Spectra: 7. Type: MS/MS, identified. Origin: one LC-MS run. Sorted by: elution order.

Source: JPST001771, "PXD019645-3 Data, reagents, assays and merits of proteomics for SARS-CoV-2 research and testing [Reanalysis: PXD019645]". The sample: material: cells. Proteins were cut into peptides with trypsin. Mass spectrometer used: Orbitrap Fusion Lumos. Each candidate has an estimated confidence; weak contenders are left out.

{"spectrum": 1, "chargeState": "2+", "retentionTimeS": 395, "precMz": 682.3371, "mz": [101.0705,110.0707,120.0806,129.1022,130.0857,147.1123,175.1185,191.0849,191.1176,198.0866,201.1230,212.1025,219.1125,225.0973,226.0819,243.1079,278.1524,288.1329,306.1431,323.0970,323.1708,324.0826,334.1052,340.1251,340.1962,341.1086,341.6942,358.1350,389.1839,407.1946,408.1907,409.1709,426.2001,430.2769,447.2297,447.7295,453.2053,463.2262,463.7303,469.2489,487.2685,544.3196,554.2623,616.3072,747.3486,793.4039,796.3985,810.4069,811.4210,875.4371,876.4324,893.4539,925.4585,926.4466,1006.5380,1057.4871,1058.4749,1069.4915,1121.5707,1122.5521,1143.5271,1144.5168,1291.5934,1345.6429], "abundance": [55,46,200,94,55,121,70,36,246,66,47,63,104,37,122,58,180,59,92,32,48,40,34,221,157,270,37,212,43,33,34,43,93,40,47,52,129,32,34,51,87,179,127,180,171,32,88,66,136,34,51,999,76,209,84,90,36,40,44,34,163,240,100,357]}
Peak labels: 147.11 is y1 +K, 278.15 is y2 +M, 407.19 is y3 +E, 554.26 is y4 +F, 796.40 is y6 +NK, 893.45 is y7 +P, 447.23 is y7++, 1006.54 is y8 +I, 1121.57 is y9 +D, 243.11 is b2 +QN, 358.14 is b3 +D, 810.41 is b7, 129.10 is y1-H2O, 130.09 is y1-NH3, 389.18 is y3-H2O, 875.44 is y7-H2O, 876.43 is y7-NH3, 225.10 is b2-H2O, 226.08 is b2-NH3, 340.13 is b3-H2O, 341.11 is b3-NH3, 453.21 is b4-H2O, 1069.49 is b9-NH3, 101.07 is a1, 212.10 is int. PN, 340.20 is int. PNK, 487.27 is int. PNKF, 616.31 is int. PNKFE, 747.35 is int. PNKFEM, 120.08 is Imm-F, 447.73 is y7++ isotope
Likeliest peptide: QNDIPNKFEMK, 0.99
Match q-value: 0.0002

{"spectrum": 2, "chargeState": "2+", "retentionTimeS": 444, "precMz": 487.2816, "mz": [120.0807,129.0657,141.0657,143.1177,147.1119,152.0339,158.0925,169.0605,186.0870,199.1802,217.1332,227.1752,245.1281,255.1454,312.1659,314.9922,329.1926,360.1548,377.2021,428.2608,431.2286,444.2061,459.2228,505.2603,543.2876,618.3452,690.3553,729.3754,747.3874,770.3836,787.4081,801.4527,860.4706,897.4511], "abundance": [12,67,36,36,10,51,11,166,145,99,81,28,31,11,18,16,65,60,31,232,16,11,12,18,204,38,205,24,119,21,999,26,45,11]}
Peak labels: 147.11 is y1 +K, 377.20 is y3 +TE, 505.26 is y4 +Q, 618.35 is y5 +I, 747.39 is y6 +E, 860.47 is y7 +L, 227.18 is b2 +LL, 729.38 is y6-H2O, 199.18 is a2
Likeliest peptide: LLEIQTEK, 0.90
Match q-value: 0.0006

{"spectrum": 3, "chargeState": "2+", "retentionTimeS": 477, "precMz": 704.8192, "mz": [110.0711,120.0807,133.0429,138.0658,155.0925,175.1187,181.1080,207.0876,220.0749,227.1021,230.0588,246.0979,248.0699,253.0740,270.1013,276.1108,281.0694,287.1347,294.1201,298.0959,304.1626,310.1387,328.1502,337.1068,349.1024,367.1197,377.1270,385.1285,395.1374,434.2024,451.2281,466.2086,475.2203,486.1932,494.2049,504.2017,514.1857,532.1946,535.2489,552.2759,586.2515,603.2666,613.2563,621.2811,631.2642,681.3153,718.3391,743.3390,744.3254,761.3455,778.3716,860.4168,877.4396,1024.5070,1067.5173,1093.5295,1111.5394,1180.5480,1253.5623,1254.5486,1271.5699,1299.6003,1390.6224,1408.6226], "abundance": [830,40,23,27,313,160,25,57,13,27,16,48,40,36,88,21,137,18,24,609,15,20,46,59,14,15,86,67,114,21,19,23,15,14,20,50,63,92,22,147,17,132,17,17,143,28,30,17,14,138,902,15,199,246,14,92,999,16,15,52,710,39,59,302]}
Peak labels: 175.12 is y1 +R, 304.16 is y2 +E, 451.23 is y3 +F, 552.28 is y4 +T, 681.32 is y5 +E, 778.37 is y6 +P, 877.44 is y7 +V, 1024.51 is y8 +F, 1111.54 is y9 +S, 1271.57 is y10 +C(+57.02), 298.10 is b2 +HC(+57.02), 385.13 is b3 +S, 532.19 is b4 +F, 631.26 is b5 +V, 287.13 is y2-NH3, 434.20 is y3-NH3, 535.25 is y4-NH3, 761.35 is y6-NH3, 860.42 is y7-NH3, 1093.53 is y9-H2O, 1253.56 is y10-H2O, 1254.55 is y10-NH3, 367.12 is b3-H2O, 514.19 is b4-H2O, 613.26 is b5-H2O, 270.10 is a2, 504.20 is a4, 603.27 is a5, 1408.62 is prec, 220.07 is int. C(+57.02)S-CO, 227.10 is int. PE, 230.06 is int. C(+57.02)S-H2O, 248.07 is int. C(+57.02)S, 310.14 is int. PET-H2O, 328.15 is int. PET, 377.13 is int. C(+57.02)SF-H2O, 395.14 is int. C(+57.02)SF, 475.22 is int. PETF, 494.20 is int. C(+57.02)SFV, 110.07 is Imm-H, 120.08 is Imm-F, 133.04 is Imm-C(cam)
Likeliest peptide: HC(+57.02)SFVPETFER, 0.99
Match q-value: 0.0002

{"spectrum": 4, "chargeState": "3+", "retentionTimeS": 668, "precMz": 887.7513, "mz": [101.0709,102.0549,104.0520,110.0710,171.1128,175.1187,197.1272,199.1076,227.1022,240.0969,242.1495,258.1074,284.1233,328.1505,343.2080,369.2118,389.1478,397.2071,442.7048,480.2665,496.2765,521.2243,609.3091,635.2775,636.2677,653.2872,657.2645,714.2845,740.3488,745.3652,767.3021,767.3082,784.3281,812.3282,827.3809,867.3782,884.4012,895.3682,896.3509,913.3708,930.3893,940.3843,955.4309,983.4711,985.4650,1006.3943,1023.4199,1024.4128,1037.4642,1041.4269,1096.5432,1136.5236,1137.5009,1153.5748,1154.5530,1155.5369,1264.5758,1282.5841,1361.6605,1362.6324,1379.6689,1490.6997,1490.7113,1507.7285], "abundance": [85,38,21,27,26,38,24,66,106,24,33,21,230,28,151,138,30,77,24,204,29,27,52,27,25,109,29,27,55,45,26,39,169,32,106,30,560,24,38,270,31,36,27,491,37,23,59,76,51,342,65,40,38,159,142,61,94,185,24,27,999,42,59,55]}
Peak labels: 175.12 is y1 +R, 343.21 is y3 +PA, 480.27 is y4 +H, 609.31 is y5 +E, 740.35 is y6 +M, 827.38 is y7 +S, 884.40 is y8 +G, 442.70 is y8++, 983.47 is y9 +V, 1153.57 is y11 +GI, 1379.67 is y13 +PE, 1507.73 is y14 +Q, 199.11 is b2 +TP, 328.15 is b3 +E, 653.29 is b7, 784.33 is b8 +M, 913.37 is b9 +E, 1041.43 is b10 +Q, 867.38 is y8-NH3, 1361.66 is y13-H2O, 1362.63 is y13-NH3, 1490.71 is y14-NH3, 745.37 is y14-H2O++, 635.28 is b7-H2O, 767.30 is b8-NH3, 896.35 is b9-NH3, 1023.42 is b10-H2O, 171.11 is a2, 227.10 is int. PE, 240.10 is int. EQ-H2O, 242.15 is int. QI, 258.11 is int. EQ, 284.12 is int. PEG, 389.15 is int. MEQ, 397.21 is int. PEGI, 496.28 is int. PEGIV, 657.26 is int. PGNMEQ, 101.07 is Imm-Q, 102.05 is Imm-E, 104.05 is Imm-M, 110.07 is Imm-H
Likeliest peptide: TPEGPGNMEQIQPEGIVGSMEHPAR, 0.98
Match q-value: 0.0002

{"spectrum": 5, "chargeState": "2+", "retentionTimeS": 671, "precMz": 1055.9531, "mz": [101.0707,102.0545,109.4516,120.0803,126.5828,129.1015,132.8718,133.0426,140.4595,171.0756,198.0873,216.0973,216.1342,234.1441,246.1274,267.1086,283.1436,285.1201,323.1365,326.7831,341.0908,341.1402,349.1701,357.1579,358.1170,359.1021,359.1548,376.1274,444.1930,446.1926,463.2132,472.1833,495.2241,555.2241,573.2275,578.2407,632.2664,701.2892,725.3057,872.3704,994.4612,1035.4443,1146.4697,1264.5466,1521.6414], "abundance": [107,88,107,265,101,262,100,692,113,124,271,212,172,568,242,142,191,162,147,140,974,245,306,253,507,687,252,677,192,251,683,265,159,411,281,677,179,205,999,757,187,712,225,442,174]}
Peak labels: 234.14 is y2 +SK, 349.17 is y3 +D, 463.21 is y4 +N, 578.24 is y5 +D, 725.31 is y6 +F, 872.37 is y7 +F, 1035.44 is y8 +Y, 1264.55 is y10 +TQ, 1521.64 is y12 +EQ, 216.10 is b2 +QS, 376.13 is b3 +C(+57.02), 129.10 is y1-H2O, 216.13 is y2-H2O, 446.19 is y4-NH3, 1146.47 is y9-NH3, 198.09 is b2-H2O, 358.12 is b3-H2O, 359.10 is b3-NH3, 472.18 is b4-NH3, 573.23 is b5-NH3, 701.29 is b6-H2O, 101.07 is a1, 359.15 is int. TEQ, 102.05 is Imm-E, 120.08 is Imm-F, 133.04 is Imm-C(cam)
Likeliest peptide: QSC(+57.02)ITEQTQYFFDNDSK, 0.99
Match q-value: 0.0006

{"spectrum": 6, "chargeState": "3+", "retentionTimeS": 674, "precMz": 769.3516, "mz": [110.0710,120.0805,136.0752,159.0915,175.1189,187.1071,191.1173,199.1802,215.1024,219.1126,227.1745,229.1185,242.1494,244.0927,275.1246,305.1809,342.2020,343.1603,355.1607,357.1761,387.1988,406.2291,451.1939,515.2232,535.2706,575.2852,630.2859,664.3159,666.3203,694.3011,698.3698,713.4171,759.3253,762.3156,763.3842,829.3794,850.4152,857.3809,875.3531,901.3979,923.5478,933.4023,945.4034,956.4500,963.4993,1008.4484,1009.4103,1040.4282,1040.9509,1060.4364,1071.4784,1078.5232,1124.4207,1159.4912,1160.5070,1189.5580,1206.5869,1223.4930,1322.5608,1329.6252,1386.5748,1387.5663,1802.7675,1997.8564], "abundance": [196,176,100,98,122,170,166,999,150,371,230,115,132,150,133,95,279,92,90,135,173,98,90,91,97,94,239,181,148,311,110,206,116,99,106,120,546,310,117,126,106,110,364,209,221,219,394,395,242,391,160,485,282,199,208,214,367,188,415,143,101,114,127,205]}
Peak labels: 175.12 is y1 +R, 451.19 is y3 +M(+15.99)E, 1009.41 is y7, 1124.42 is y8 +D, 1223.49 is y9 +V, 1386.57 is y10 +Y, 762.32 is y11++ +H, 933.40 is y14++ +VQD, 1040.43 is y16++ +DV, 227.17 is b2 +II, 342.20 is b3 +D, 387.20 is y3-CH4SO, 630.29 is y5-CH4SO, 759.33 is y6-CH4SO, 945.40 is y7-CH4SO, 1060.44 is y8-CH4SO, 1322.56 is y10-CH4SO, 875.35 is y13-NH3++, 901.40 is y14-CH4SO++, 199.18 is a2, 343.16 is int. VQD, 515.22 is int. DHYV, 110.07 is Imm-H, 136.08 is Imm-Y, 159.09 is Imm-W, 1387.57 is y10 isotope
Likeliest peptide: IIDVVQDHYVDWEQDM(+15.99)ER, 0.99
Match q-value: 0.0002

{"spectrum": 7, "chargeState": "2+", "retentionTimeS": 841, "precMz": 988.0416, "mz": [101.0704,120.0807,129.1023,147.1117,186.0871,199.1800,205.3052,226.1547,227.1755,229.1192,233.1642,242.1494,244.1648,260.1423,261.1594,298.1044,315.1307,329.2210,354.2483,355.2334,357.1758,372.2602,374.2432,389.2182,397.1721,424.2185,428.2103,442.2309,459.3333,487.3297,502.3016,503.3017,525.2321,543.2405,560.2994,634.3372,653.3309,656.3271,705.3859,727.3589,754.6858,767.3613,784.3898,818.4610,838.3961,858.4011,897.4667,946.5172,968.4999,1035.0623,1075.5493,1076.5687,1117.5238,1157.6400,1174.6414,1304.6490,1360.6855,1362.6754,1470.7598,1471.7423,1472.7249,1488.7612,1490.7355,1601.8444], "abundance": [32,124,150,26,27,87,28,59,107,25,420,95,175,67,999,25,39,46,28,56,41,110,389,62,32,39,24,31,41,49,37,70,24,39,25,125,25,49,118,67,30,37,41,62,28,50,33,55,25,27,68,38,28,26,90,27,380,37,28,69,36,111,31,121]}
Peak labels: 147.11 is y1 +K, 244.16 is y2 +P, 372.26 is y3 +K, 503.30 is y4 +M, 634.34 is y5 +M, 705.39 is y6 +A, 818.46 is y7 +I, 946.52 is y8 +Q, 1075.55 is y9 +E, 1174.64 is y10 +V, 1360.69 is y12 +GE, 1488.76 is y13 +Q, 1601.84 is y14 +L, 261.16 is b2 +FL, 374.24 is b3 +I, 487.33 is b4 +L, 1157.64 is b10, 129.10 is y1-H2O, 226.15 is y2-H2O, 354.25 is y3-H2O, 355.23 is y3-NH3, 1470.76 is y13-H2O, 1471.74 is y13-NH3, 233.16 is a2, 459.33 is a4, 186.09 is int. QG, 199.18 is int. LI-CO, 227.18 is int. LI, 229.12 is int. EV, 242.15 is int. LQ, 260.14 is int. MK, 315.13 is int. QGE, 357.18 is int. VEQ, 428.21 is int. LQGE, 442.23 is int. EQIA, 101.07 is Imm-Q, 120.08 is Imm-F
Likeliest peptide: FLILQGEVEQIAMMKPK, 0.99
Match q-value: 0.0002